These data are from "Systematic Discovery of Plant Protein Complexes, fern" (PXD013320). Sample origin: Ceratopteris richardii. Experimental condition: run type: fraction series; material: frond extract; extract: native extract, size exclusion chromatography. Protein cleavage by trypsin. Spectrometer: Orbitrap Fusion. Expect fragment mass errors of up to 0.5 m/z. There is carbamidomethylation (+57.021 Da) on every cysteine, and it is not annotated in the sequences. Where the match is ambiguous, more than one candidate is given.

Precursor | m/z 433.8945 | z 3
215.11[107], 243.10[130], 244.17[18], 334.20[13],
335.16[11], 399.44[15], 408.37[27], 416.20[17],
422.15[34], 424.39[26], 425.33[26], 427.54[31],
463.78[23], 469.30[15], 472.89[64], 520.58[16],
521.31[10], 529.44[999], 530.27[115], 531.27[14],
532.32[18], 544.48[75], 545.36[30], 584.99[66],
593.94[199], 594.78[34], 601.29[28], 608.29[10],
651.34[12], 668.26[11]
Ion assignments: 529.44 y9++; 593.94 y10++; 243.10 b2; 215.11 a2; 472.89 y8++; 408.37 y7++; 463.78 y8-H2O++
Match: LELEQAFHQGK
Reliability: secure, 99%
PTMs: none | Elemental formula: C58H90N16O18 | Calculated monoisotopic mass: 1298.6619 Da | Precursor mass error: -0.2 ppm | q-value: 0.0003 | Protein: NAD(P)H dehydrogenase (quinone) (KP509_35G040600, A0A8T2QGB4) | Location: 180-190 | Organism: Ceratopteris richardii | Measured neutral mass: 1298.662 Da | Order taken from the database: Q5-K11